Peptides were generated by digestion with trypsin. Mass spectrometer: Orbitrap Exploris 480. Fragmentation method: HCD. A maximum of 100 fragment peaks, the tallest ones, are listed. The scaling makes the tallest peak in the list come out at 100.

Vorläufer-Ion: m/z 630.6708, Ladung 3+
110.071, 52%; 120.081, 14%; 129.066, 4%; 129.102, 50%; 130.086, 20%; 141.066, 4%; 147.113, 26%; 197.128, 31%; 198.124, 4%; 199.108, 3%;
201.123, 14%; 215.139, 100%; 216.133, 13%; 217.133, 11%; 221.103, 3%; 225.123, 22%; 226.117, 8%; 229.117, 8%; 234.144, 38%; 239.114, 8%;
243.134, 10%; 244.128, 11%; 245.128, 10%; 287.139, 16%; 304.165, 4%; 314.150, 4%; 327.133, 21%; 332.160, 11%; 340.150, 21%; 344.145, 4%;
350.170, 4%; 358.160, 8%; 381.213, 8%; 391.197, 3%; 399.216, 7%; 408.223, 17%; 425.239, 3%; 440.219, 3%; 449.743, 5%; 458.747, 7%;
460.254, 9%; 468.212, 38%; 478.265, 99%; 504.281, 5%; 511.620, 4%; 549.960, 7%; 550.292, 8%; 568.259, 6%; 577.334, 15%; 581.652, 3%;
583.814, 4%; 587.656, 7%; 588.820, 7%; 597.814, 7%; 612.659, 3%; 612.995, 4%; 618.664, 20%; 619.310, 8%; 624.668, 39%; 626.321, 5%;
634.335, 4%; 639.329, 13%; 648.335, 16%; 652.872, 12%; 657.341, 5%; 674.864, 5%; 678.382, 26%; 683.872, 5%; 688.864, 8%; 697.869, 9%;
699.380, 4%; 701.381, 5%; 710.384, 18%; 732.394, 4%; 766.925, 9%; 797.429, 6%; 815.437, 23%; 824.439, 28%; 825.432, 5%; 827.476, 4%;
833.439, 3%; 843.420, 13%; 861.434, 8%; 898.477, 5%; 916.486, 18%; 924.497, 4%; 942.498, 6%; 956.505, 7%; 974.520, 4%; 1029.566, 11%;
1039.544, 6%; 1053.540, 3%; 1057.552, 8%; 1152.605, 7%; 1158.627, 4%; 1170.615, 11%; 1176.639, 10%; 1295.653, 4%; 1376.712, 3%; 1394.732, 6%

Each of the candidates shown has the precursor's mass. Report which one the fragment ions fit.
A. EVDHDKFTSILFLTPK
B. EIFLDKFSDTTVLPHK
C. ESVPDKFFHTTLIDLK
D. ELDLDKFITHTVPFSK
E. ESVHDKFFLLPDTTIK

D, ELDLDKFITHTVPFSK. b and y ions matched: 3 for A, 3 for B, 1 for C, 22 for D and 2 for E.

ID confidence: almost certain
What each peak is: a2 at 215.14, y4 at 478.27, immonium H at 110.07, y1-H2O at 129.10, prec-H2O 3+ at 624.67, y2 at 234.14, internal VP at 197.13, y14 2+ at 824.44, y6 at 678.38, y1 at 147.11, y7 at 815.44, b2-H2O at 225.12, b3-H2O at 340.15, y1-NH3 at 130.09, y12 2+ at 710.38, y8 at 916.49, y7 2+ at 408.22, b11-H2O 2+ at 648.34, y5 at 577.33, immonium F at 120.08, internal TV at 201.12, b7-H2O at 843.42, y2-H2O at 216.13, y11 2+ at 652.87, internal PF-CO at 217.13, internal PFS at 332.16, y9 at 1029.57, internal DK at 244.13, b2 at 243.13, internal PF at 245.13, y10 at 1176.64, y13 2+ at 766.93, y4-H2O at 460.25, b12-H2O 2+ at 697.87, y14 3+ isotope at 550.29, b7 at 861.43, b3 at 358.16, y3 at 381.21, internal TH at 239.11, internal LD at 229.12, b9-H2O at 1057.55, y14 3+ at 549.96, y15 3+ at 587.66, y8 2+ at 458.75, b8-H2O at 956.51, y7-H2O 2+ at 399.22, y10 2+ at 588.82, b10-H2O 2+ at 597.81, y7-H2O at 797.43, b5-H2O at 568.26, b12-H2O at 1394.73, internal LDKF at 504.28, y8-H2O at 898.48, b11 2+ at 657.34, y12-H2O 2+ at 701.38, y8-H2O 2+ at 449.74, internal DLD at 344.15, y13 3+ at 511.62, internal PFS-H2O at 314.15, b11-H2O at 1295.65, b8 at 974.52, y10-H2O at 1158.63, internal DKF at 391.20, a7 at 833.44, internal TH-H2O at 221.10